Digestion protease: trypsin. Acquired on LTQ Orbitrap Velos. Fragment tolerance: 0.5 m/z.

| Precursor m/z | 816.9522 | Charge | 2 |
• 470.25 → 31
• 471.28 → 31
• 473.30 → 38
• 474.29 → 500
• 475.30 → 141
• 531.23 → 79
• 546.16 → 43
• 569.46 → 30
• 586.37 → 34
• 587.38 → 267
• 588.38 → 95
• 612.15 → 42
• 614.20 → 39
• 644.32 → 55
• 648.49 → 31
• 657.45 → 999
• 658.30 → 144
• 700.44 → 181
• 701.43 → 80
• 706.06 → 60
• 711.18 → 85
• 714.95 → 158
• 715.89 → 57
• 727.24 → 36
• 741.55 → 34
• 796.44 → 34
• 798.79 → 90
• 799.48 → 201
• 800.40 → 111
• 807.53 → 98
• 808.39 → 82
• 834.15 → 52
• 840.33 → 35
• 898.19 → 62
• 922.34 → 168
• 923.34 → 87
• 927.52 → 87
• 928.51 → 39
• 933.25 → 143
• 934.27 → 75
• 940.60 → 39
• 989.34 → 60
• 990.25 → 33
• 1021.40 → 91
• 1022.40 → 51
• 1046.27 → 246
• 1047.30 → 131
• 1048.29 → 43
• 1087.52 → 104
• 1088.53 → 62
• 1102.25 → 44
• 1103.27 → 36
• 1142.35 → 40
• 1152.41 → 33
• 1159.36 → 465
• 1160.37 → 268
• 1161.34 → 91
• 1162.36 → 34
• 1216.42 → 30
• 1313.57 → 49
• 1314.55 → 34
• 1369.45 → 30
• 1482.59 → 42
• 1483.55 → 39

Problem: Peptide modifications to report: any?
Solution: Affirmative: carbamidomethylation on C6 and a SILAC label on K14.

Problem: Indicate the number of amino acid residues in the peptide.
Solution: Residue count: 14.

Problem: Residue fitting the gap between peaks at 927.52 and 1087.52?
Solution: gap=160.00; residue=cysteine (C) with carbamidomethylation; residue mass=160.03

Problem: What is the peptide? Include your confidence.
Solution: FGDPEC[Carbamidomethyl]QVILPLLK[Label:2H(4)]
Confidence in the match: 99%

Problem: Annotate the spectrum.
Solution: 474.29 -> y4, 587.38 -> y5 +L, 700.44 -> y6 +I, 799.48 -> y7 +V, 927.52 -> y8 +Q, 1087.52 -> y9 +C[Carbamidomethyl], 1313.57 -> y11 +PE, 657.45 -> y11^2+, 714.95 -> y12^2+ +D, 546.16 -> b5, 706.06 -> b6 +C[Carbamidomethyl], 834.15 -> b7 +Q, 933.25 -> b8 +V, 1046.27 -> b9 +I, 1159.36 -> b10 +L, 1369.45 -> b12 +PL, 1482.59 -> b13 +L, 1142.35 -> b10-17, 475.30 -> y4 isotope, 588.38 -> y5 isotope, 701.43 -> y6 isotope, 800.40 -> y7 isotope, 928.51 -> y8 isotope, 934.27 -> b8 isotope, 1047.30 -> b9 isotope, 1088.53 -> y9 isotope, 1160.37 -> b10 isotope, 1314.55 -> y11 isotope, 1483.55 -> b13 isotope

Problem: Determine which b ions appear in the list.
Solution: b5, b6, b7, b8, b9, b10, b12 and b13.

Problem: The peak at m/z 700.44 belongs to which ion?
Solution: The ion y6 gives the peak at m/z 700.44; it corresponds to the last 6 residues (ILPLLK), charge 1+.